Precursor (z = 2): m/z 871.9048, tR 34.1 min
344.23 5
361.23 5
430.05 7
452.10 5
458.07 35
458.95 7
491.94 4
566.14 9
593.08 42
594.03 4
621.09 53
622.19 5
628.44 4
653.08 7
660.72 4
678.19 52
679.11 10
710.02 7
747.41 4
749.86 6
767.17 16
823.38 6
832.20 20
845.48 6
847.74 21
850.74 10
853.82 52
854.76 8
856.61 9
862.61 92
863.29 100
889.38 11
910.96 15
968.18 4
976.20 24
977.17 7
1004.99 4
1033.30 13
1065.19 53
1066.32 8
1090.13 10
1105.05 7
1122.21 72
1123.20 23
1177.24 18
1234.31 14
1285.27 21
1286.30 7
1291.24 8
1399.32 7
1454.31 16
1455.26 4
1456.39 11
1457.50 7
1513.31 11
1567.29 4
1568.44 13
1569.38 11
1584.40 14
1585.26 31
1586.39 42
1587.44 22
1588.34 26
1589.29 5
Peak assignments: 430.05 a3, 452.10 y4, 458.07 b3, 458.95 b3 13C, 491.94 y5-NH3, 566.14 y6, 593.08 a4, 621.09 b4, 622.19 b4 13C, 653.08 y7, 678.19 b5, 679.11 b5 13C, 710.02 y8, 767.17 y9, 832.20 b7, 862.61 precursor-H2O++, 889.38 b8, 968.18 y12, 976.20 b9, 977.17 b9 13C, 1033.30 b10, 1065.19 y13, 1066.32 y13 13C, 1090.13 b11, 1122.21 y14, 1123.20 y14 13C, 1177.24 b12, 1234.31 b13, 1285.27 y15, 1286.30 y15 13C, 1291.24 b14, 1399.32 y16, 1454.31 b15, 1455.26 b15 13C, 1456.39 y17, 1457.50 y17 13C, 1568.44 b17, 1569.38 b17 13C
Top hit: (+229.16)-GGNYGPGGSGGSGGYGGR (0.99)
Formula: C69[13C]4H108N23[15N]O26 | Calculated mass: 1741.7971 Da | Mass error: -1.2 ppm | Explained intensity: 63% | Backbone bonds with an ion: 16 of 17 | Protein match: Heterogeneous nuclear ribonucleoproteins A2/B1 (Hnrnpa2b1, O88569) | Protein positions: 333-350 | Organism: Mus musculus | Measured neutral mass: 1741.795 Da | Peptide ends: one end was not made by the enzyme

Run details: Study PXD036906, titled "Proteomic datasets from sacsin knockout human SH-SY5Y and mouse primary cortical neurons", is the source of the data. Derived from Mus musculus. enzyme=trypsin. Fragmentation was done with CID. Low-resolution MS/MS; allow 0.5 m/z on fragment masses.